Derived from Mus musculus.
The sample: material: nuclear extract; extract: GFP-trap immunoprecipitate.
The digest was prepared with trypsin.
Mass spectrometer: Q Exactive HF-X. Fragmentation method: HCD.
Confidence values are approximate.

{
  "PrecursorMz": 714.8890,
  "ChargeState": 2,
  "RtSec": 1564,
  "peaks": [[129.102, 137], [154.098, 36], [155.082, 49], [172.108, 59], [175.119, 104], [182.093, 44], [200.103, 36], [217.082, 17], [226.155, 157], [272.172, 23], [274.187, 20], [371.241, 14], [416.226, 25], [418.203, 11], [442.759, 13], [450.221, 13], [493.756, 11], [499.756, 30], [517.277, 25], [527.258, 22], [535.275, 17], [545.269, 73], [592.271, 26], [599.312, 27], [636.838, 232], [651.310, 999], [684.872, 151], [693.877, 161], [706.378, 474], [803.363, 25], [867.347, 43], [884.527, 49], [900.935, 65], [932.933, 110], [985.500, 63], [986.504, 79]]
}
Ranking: {"SATREPPYRVPR": "very likely, 90%"}
Modifications: none
Chemical formula: C62H101N21O18
Theoretical neutral mass: 1427.7633 Da
Order not shown by the fragments: S1-R4, P6-R9
Marked peaks:
mz,ion
175.119,y1
272.172,y2
371.241,y3
416.226,b4
442.759,y7^2
517.277,a5
527.258,b5-18
545.269,b5
706.378,prec-17^2